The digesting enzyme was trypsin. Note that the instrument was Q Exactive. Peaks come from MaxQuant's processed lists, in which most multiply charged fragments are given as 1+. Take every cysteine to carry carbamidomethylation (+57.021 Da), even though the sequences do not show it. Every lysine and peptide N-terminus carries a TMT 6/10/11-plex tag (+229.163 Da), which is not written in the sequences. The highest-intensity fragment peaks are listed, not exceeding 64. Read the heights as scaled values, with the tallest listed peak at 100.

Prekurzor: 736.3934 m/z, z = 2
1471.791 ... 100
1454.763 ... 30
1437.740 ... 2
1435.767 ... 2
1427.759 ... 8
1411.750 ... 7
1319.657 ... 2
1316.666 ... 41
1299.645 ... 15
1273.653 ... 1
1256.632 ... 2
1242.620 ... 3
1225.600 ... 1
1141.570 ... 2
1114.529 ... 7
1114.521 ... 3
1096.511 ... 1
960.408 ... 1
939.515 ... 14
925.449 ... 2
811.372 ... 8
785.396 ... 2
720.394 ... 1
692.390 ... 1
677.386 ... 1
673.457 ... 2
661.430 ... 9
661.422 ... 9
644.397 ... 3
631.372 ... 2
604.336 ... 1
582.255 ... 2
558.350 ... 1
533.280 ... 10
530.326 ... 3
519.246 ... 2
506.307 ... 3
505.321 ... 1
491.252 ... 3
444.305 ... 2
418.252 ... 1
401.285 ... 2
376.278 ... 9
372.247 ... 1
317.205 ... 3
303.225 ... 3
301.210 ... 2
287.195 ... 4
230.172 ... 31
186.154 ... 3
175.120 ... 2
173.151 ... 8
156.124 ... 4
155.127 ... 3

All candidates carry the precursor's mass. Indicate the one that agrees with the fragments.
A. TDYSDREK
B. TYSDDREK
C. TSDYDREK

C, that is, TSDYDREK. How many b and y ions does each candidate match? 6 for A, 6 for B and 9 for C.

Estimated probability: 0.99
Peak assignments: 376.278 is y1, 505.321 is y2, 661.422 is y3, 939.515 is y5, 1141.570 is y7, 418.252 is b2, 533.280 is b3, 811.372 is b5, 1096.511 is b7, 644.397 is y3-NH3, 303.225 is a1, 1471.791 is p, 230.172 is whole tag